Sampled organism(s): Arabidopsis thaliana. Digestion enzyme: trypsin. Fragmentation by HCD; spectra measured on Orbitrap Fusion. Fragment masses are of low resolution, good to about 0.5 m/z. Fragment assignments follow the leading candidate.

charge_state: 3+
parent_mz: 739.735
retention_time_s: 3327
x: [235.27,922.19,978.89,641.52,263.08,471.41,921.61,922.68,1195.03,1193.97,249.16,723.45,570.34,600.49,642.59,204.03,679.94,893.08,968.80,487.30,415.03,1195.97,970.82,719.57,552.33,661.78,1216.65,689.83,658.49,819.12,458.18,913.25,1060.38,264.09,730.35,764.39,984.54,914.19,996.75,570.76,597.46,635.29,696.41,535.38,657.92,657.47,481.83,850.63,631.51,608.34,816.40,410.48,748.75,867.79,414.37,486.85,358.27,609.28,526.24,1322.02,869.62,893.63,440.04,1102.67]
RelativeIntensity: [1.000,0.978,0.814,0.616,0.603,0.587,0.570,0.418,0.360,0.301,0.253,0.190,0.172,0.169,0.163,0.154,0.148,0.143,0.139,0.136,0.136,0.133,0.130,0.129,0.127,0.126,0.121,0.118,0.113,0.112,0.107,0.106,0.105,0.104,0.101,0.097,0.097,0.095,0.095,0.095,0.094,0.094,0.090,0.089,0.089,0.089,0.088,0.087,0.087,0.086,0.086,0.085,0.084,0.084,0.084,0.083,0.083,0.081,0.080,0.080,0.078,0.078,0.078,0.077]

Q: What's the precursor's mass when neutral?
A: The m/z less the proton mass (1.00728), all multiplied by 3, is 2216.183 Da.

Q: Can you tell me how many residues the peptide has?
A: The peptide is 21 residues long.

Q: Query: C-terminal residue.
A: K = lysine.

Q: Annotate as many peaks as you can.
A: y_2 204.03; y_4 414.37; y_5 471.41; y_6 570.34; y_7 641.52; y_9 869.62; y_12 1193.97; y_12(2+) 597.46; y_13 1322.02; y_13(2+) 661.78; y_17(2+) 893.08; y_18(2+) 921.61; b_2 263.08; y_8-NH3 723.45; b_3-H2O 358.27; b_7-NH3 764.39; b_11-H2O 1216.65; a_2 235.27; y_6-H2O or b_10-H2O(2+) 552.33; y_7 M+1 642.59

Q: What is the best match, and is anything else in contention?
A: VYIGSFNDKPINEVAVGPIGK
Estimated probability: 0.99

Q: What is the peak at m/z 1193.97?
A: The ion at m/z 1193.97 is y_12, corresponding to the last 12 residues (PINEVAVGPIGK), charge 1+.

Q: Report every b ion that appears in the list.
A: b2.

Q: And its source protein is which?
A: EH domain-containing protein 2 (EHD2, B3LF48), residues 391 to 411; number of other genes with the same peptide: 4.

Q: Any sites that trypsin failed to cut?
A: Zero missed sites.